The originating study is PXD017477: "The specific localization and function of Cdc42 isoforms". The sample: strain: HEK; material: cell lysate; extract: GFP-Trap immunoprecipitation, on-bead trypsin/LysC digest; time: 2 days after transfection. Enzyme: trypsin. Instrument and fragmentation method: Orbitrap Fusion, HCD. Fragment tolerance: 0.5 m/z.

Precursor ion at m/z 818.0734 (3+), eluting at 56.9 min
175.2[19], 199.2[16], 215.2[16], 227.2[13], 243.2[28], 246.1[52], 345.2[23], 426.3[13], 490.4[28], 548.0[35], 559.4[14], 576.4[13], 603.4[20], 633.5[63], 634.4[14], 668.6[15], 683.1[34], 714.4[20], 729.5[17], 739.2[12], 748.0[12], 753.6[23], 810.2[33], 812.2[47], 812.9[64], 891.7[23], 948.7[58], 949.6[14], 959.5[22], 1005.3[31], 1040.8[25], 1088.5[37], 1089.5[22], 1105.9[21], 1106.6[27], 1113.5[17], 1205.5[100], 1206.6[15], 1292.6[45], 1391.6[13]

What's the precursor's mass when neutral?
It is 2451.198 Da, since (m/z − 1.00728) × 3 gives that value.

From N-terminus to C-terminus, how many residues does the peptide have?
22 residues.

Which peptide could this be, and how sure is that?
* SREILDHQDGNVEDDGLTGLLR - 0.99

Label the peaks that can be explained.
y1 175.2 | y5 559.4 | y7 729.5 | y9 959.5 | y10 1088.5 | y19^2 1040.8 | b6 714.4 | b7^2 426.3 | b8^2 490.4 | b9^2 548.0 | b10^2 576.4 | b11^2 633.5 | b12^2 683.1 | b2-NH3 227.2 | a3 345.2 | parent-H2O^3 812.2 | y10 iso1 1089.5

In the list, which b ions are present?
b6, b7, b8, b9, b10, b11 and b12.

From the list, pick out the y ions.
y1, y5, y7, y9, y10 and y19.